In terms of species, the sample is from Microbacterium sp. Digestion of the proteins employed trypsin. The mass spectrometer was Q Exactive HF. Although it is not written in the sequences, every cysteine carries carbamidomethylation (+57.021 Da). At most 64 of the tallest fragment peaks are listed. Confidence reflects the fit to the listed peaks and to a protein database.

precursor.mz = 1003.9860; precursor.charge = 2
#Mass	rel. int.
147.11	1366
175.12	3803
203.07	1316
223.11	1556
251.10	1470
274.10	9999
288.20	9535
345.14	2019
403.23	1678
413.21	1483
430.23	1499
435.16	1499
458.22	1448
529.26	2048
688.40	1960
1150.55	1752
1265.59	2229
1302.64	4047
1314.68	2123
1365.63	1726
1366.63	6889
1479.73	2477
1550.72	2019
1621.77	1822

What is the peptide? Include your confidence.
SDALAALTDEGM[Oxidation]QALTDLR
Certainty: 98%

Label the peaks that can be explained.
- y1, 175.12
- b2, 203.07
- b3, 274.10
- y2, 288.20
- y3, 403.23
- a5, 430.23
- b5, 458.22
- b6, 529.26
- y6, 688.40
- y12, 1365.63

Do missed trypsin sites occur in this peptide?
No.

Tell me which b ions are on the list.
b2, b3, b5 and b6.

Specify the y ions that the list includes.
y1, y2, y3, y6 and y12.